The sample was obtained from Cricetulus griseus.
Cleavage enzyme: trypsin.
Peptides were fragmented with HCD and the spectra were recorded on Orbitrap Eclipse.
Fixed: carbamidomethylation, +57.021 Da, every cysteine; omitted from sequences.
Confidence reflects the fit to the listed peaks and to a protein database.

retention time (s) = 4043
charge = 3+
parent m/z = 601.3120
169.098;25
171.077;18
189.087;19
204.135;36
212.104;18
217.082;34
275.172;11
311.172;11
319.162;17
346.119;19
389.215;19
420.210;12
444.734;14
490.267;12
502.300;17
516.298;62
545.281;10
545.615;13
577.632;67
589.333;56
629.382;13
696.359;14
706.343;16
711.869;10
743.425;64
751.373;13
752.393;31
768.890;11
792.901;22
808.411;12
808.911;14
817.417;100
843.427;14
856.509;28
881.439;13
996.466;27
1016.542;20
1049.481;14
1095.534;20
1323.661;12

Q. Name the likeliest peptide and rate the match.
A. APPNVTLEHFYLTN[Deamidated]GK
Probability correct: 99%
Alternative assignments: none

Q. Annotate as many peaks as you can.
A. b2 (169.098), y2 (204.135), int(PNV) (311.172), y3 (319.162), y4 (420.210), y14³⁺ (545.281), y14³⁺ M+1 (545.615), y15³⁺ (577.632), y6 (696.359), y12²⁺ (711.869), y13²⁺ (768.890), y14-H2O²⁺ (808.411), y14-NH3²⁺ (808.911), y14²⁺ (817.417), y7 (843.427), y11 (1323.661)